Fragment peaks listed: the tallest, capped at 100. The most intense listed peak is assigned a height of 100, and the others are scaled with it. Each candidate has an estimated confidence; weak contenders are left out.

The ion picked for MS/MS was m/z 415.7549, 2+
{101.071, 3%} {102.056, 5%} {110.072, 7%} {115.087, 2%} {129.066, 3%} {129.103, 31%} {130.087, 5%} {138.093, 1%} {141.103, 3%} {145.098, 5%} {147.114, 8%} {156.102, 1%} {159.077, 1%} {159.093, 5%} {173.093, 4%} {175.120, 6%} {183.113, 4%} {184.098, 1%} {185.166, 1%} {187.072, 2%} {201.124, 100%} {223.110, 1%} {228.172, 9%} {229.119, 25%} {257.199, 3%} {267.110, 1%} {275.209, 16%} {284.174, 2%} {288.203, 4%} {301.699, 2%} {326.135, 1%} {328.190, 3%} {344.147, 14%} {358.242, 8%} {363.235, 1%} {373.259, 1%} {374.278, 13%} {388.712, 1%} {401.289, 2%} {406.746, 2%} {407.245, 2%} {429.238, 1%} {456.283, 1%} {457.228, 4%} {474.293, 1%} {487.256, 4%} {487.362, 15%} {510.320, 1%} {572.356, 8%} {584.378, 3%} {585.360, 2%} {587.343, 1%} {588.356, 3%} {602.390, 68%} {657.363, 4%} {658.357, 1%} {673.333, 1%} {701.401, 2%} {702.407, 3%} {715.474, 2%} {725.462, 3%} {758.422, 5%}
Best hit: DLDIVKK
Confidence: 99%
Theoretical neutral mass: 829.4909 Da
Error: +5.2 ppm
Cleavages seen: 6 of 6
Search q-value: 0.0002
Protein match: Penicillin binding protein transpeptidase domain (DEACI_0057, A0A8S0Y1E3)
Neutral mass: 829.495 Da
Peak assignments:
mz,ion
201.124,a2
602.390,y5
129.103,y1-H2O
229.119,b2
275.209,y2
487.362,y4
344.147,b3
374.278,y3
228.172,int. VK
147.114,y1
358.242,y6^2
130.087,y1-NH3
457.228,b4
328.190,int. DIV
584.378,y5-H2O
257.199,y2-H2O
407.245,prec-NH3^2
715.474,y6
301.699,y5^2
585.360,y5-NH3
406.746,prec-H2O^2
429.238,a4
456.283,int. DIVK
326.135,b3-H2O

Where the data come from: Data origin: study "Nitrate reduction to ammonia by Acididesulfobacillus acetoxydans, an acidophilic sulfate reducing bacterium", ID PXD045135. Origin (species): Acididesulfobacillus acetoxydans. Conditions of this sample: strain: DSM 29876; material: cells; medium: anoxic basal medium with glycerol and yeast extract; time: mid-exponential phase; treatment: nitrate as electron acceptor (20 mM nitrate). The protein sample was treated with trypsin for digestion. Spectra were acquired by HCD fragmentation; the instrument was Orbitrap Exploris 480.